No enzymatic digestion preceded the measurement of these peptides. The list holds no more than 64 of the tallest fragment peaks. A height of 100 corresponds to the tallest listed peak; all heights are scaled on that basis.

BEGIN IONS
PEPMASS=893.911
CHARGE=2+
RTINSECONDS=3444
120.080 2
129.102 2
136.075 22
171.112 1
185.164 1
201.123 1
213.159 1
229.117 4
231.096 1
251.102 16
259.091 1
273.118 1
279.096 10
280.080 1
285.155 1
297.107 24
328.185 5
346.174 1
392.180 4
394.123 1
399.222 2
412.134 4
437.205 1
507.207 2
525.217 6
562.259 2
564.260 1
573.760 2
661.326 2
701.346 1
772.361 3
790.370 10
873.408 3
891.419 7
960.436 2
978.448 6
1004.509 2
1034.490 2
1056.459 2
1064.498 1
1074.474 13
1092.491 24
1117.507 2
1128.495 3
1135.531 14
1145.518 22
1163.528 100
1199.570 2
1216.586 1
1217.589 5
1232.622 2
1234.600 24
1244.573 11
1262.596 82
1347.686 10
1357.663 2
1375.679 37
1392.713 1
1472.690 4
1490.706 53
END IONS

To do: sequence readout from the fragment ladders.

The neutral mass calculated from the precursor m/z 893.911 and charge 2+ is 1785.807 Da.

For the y series, read from the C-terminus and start from water plus a proton (19.018):
y2 297.107: +278.089 = a gap consistent with D + Y, or F + M, or M + M(+15.99)
y3 412.134: +115.027 = D
y4 525.217: +113.083 = L/I
Subtract the last y ion from the whole peptide (MH+): 1261.60 = a gap, left open

b ladder, starting at 1.007 for a proton, read from the N-terminus:
b2 259.091: +258.084 = maybe E + E
b4 562.259: +303.168 = a gap consistent with F + R
b5 661.326: +99.067 = V
b6 790.370: +129.044 = E
b7 891.419: +101.049 = T
b8 978.448: +87.029 = S
b9 1092.491: +114.043 = N
b10 1163.528: +71.037 = A
b11 1262.596: +99.068 = V
b12 1375.679: +113.083 = L/I
b13 1490.706: +115.027 = D
From the final b ion to the whole peptide (MH+ minus water): 278.10 = a gap consistent with D + Y, or F + M

Partial sequence: <gap 258.084><gap 303.168>VETSNAVLD<gap 278.089>. L is written for L/I.

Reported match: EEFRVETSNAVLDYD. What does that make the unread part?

258.084 Da is EE, whose residues add up to 258.085.
303.168 Da is FR, whose residues add up to 303.170.
278.089 Da is YD, whose residues add up to 278.090.
Its calculated mass is 1785.806 Da, and the precursor gives 1785.807.

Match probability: 99%
Peak identities: y(2) 297.107, y(3) 412.134, y(4) 525.217, b(2) 259.091, b(4) 562.259, b(5) 661.326, b(6) 790.370, b(7) 891.419, b(8) 978.448, b(9) 1092.491, b(10) 1163.528, b(11) 1262.596, b(12) 1375.679, b(13) 1490.706, y(2)-H2O 279.096, y(3)-H2O 394.123, y(4)-H2O 507.207, b(6)-H2O 772.361, b(7)-H2O 873.408, b(7)-H2O++ 437.205, b(8)-H2O 960.436, b(9)-H2O 1074.474, b(10)-H2O 1145.518, b(10)-NH3++ 573.760, b(12)-H2O 1357.663, b(13)-H2O 1472.690, a(2) 231.096, a(9) 1064.498, a(10) 1135.531, a(11) 1234.600, a(12) 1347.686, int. AV 171.112, int. VL-CO 185.164, int. VE-CO 201.123, int. VL 213.159, int. VE 229.117, int. SNA 273.118, int. NAV 285.155, int. VLD 328.185, int. LDY 392.180, int. AVLD 399.222, Imm-F 120.080, Imm-Y 136.075